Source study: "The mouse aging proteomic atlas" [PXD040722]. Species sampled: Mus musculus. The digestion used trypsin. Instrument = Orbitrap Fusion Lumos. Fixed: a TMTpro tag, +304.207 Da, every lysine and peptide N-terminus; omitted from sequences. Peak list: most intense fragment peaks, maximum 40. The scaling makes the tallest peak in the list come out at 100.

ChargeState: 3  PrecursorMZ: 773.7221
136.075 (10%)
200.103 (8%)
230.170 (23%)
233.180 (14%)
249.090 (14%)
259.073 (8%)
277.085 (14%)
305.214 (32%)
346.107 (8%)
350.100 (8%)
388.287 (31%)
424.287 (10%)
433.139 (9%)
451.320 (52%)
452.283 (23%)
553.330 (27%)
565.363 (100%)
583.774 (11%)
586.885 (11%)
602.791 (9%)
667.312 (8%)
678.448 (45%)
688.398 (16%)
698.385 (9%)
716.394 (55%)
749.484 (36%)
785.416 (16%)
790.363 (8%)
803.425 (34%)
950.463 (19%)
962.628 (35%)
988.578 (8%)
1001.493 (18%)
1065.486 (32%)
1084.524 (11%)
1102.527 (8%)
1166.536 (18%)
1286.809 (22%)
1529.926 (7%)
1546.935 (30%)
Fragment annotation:
y1 451.320
y2 565.363
y3 678.448
y4 749.484
b1 452.283
b2 553.330
b3 716.394
b4 803.425
b5 950.463
b6 1065.486
b7 1166.536
y6-18 988.578
b3-18 698.385
b4-18 785.416
b6-64 1001.493
a1 424.287
a3 688.398
internal QA 200.103
internal TM[+15.9949] 249.090
internal M[+15.9949]E-18 259.073
internal M[+15.9949]E 277.085
internal SM[+15.9949]D 350.100
Y immonium 136.075
intact tag 305.214
Sequences that fit: {"FTYSM[+15.9949]DTM[+15.9949]EQALNK": "99%"}
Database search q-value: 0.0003
Neutral mass: 2318.144 Da